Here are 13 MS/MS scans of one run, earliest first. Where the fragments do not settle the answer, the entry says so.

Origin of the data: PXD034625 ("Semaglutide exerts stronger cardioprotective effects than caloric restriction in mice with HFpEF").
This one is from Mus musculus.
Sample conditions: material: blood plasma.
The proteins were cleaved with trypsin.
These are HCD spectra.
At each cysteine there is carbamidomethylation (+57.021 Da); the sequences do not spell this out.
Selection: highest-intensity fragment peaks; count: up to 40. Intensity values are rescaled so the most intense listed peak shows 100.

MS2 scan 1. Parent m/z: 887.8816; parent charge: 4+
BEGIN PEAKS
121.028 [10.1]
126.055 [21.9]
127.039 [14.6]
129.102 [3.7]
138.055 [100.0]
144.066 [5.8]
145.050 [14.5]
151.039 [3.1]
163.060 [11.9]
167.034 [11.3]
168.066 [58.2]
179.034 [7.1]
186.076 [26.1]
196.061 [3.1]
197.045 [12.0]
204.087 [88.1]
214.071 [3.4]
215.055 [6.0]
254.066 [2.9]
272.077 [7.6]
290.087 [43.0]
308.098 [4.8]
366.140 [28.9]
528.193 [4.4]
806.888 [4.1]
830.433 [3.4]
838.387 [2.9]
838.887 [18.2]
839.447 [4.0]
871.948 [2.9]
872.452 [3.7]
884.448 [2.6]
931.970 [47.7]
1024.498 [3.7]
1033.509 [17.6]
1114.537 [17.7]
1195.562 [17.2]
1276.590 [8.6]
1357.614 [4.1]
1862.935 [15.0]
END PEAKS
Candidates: unidentified

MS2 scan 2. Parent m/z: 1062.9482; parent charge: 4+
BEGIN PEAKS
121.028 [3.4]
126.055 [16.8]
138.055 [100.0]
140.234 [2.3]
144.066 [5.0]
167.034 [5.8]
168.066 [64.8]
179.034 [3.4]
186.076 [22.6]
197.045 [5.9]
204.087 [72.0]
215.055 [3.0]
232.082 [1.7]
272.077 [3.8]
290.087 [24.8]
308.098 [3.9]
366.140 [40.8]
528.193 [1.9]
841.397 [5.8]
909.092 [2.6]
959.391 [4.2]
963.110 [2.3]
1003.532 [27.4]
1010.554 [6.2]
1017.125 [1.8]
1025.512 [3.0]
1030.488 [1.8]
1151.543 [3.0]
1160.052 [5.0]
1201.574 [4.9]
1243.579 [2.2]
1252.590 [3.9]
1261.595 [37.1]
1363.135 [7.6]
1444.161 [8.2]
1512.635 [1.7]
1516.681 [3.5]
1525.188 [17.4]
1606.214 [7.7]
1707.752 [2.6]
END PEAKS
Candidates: no confident match

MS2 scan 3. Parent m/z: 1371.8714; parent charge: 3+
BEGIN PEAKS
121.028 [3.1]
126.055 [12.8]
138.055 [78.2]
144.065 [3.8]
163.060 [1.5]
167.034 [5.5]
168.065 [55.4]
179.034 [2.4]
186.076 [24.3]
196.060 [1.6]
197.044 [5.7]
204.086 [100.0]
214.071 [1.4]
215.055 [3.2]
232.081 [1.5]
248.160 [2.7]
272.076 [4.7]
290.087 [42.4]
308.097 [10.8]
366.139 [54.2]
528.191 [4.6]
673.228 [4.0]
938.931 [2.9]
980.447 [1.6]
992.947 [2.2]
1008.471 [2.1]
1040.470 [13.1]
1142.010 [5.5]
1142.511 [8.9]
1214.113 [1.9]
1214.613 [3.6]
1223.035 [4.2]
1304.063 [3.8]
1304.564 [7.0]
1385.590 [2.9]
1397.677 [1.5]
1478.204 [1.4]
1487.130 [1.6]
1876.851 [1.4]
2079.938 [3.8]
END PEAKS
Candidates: unassigned

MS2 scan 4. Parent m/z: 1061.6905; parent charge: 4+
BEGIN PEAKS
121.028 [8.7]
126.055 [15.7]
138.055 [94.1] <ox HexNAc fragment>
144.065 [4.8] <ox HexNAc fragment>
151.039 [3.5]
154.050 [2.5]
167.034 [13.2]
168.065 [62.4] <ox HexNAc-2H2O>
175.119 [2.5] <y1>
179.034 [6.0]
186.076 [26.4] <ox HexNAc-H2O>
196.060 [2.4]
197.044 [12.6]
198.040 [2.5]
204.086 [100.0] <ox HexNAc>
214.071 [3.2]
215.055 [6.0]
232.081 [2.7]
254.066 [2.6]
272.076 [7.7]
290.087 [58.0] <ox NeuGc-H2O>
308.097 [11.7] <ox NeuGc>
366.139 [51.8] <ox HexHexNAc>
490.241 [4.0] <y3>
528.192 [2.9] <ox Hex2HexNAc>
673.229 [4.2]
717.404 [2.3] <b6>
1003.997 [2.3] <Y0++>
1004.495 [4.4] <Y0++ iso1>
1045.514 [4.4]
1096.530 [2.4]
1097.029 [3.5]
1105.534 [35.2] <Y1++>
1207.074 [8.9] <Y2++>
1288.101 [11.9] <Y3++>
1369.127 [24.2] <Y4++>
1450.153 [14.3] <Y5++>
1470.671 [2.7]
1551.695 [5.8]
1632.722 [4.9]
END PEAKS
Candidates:
1) LPQQIHHYLN(+2236.76)ASDWER, probable
Taxon: Mus musculus
Order not fixed by the main ion series: L1-H6, H7-D13, W14-E15

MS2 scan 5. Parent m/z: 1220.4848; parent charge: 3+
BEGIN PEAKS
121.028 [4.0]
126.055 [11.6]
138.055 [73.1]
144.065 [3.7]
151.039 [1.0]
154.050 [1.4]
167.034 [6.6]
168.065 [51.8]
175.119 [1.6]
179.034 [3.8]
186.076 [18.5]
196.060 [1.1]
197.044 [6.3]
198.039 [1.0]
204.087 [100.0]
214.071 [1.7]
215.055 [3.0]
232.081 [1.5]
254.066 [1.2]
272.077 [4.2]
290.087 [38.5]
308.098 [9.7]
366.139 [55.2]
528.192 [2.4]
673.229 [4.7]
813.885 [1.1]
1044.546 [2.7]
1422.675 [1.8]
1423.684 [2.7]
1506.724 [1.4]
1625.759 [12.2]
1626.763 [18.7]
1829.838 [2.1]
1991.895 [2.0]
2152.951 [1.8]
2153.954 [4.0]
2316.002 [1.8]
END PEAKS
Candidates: no confident match

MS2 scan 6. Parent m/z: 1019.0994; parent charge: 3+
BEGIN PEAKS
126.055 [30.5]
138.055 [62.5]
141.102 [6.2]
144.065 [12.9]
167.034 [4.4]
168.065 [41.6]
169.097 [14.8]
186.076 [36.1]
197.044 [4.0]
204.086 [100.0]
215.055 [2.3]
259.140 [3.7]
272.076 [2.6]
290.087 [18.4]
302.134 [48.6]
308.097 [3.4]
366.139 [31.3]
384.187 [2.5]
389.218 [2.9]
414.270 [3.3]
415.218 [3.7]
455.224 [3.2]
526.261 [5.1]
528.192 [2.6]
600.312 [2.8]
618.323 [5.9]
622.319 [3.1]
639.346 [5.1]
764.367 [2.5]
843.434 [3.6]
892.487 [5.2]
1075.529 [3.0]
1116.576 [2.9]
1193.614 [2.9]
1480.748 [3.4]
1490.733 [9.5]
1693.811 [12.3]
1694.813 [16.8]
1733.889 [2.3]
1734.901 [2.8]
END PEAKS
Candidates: no confident match

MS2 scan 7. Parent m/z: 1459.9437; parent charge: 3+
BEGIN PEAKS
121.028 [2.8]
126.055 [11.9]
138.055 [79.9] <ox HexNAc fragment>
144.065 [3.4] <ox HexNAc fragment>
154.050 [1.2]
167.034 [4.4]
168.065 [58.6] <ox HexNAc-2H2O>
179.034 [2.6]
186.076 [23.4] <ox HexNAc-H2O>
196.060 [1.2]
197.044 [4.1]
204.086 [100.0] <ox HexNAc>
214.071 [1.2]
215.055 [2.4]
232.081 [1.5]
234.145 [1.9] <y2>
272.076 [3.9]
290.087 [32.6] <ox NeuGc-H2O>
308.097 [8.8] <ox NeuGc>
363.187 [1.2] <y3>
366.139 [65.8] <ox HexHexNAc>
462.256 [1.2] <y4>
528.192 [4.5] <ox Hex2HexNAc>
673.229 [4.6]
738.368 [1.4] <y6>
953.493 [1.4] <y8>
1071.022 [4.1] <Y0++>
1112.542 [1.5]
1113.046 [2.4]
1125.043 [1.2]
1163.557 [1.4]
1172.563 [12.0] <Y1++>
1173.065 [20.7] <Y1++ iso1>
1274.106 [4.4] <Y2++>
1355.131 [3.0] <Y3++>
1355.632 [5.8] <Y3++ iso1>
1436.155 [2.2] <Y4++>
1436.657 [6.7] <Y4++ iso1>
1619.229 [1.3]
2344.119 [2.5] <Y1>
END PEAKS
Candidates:
1) LTYESGFLN(+2236.76)YSKFEVESK, probable
Taxon: Mus musculus
Order not fixed by the main ion series: L1-Y10, S11-K12, F13-E14, S17-K18

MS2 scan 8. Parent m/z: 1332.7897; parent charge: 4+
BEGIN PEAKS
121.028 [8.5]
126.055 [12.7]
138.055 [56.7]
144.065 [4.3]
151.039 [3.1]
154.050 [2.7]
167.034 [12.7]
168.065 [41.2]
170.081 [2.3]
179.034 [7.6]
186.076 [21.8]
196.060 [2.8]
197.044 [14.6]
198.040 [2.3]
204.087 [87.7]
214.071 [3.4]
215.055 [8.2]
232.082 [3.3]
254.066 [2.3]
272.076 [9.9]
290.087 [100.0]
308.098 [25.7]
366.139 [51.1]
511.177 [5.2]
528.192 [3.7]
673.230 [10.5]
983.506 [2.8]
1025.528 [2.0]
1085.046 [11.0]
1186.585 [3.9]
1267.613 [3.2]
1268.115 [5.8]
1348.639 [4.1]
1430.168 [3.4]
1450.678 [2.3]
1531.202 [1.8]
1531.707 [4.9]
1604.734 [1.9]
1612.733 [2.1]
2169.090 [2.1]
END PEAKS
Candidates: no peptide assigned

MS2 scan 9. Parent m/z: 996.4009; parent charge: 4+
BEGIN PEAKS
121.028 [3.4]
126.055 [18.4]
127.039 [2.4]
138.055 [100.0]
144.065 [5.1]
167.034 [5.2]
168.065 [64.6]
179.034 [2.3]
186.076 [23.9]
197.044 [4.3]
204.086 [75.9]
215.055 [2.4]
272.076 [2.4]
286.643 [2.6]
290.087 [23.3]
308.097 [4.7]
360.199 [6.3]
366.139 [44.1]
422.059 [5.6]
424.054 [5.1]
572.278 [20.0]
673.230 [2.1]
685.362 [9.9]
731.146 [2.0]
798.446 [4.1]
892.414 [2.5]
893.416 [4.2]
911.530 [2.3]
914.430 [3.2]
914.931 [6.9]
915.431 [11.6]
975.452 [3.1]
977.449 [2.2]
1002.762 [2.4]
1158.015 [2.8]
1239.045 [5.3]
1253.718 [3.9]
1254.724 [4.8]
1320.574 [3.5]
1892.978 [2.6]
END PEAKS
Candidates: unknown

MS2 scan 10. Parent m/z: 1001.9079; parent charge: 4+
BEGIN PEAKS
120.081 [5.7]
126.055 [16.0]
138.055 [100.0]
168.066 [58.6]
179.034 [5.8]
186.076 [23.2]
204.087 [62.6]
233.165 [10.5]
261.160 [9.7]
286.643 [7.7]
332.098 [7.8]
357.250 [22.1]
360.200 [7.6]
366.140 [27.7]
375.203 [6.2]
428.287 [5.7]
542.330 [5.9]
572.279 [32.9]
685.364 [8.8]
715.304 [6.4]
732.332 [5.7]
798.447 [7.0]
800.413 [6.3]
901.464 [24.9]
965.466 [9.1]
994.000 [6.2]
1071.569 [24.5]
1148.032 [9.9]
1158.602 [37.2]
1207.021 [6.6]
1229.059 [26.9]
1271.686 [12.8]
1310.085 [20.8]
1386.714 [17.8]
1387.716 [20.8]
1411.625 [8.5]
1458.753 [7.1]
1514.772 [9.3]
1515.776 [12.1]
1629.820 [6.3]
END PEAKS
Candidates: none found

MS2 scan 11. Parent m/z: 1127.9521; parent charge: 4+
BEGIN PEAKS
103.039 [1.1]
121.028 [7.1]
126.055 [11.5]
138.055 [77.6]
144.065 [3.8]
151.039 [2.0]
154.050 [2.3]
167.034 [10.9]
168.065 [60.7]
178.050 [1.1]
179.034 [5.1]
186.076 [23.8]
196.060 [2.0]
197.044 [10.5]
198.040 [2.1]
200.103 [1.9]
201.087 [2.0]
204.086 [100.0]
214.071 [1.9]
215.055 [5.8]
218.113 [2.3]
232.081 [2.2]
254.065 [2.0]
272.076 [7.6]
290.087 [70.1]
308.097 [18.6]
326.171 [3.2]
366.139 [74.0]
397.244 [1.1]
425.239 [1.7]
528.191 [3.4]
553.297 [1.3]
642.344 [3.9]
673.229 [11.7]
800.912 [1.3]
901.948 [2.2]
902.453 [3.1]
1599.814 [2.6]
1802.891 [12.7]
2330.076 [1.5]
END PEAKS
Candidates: unknown

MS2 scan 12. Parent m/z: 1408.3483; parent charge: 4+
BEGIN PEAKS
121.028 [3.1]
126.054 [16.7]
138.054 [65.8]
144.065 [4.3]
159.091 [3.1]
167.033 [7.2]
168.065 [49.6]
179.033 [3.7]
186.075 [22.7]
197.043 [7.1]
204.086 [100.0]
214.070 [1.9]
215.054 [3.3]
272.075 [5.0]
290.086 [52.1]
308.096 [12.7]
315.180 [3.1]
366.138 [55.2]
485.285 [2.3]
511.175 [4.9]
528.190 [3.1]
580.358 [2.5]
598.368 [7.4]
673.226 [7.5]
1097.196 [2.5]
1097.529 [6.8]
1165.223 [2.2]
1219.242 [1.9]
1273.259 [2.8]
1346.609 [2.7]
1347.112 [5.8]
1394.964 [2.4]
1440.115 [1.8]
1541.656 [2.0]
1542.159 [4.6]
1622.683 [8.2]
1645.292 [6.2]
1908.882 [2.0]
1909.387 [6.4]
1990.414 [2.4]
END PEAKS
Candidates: unassigned

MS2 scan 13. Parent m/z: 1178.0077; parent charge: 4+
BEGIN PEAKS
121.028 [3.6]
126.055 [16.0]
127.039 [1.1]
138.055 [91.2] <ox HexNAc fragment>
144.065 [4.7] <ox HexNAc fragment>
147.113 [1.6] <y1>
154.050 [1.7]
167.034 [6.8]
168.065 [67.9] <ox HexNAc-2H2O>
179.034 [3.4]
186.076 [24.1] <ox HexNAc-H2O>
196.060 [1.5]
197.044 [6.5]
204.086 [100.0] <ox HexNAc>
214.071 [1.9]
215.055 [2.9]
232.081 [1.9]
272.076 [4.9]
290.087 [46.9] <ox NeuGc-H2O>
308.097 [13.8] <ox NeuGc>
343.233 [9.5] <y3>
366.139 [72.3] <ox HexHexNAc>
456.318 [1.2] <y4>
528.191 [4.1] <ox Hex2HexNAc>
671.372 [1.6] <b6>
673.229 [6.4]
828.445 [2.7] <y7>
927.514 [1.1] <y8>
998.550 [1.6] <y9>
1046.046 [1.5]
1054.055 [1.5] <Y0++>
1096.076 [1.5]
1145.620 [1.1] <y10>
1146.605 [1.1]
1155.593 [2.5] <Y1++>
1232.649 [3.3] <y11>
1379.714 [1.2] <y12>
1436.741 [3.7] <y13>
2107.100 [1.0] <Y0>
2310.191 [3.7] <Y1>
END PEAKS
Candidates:
1) LTN(+2601.89)QTLGFSFAVEQDIPVK, probable
Taxon: Mus musculus
Order not fixed by the main ion series: L1-L6, E13-D15, P17-V18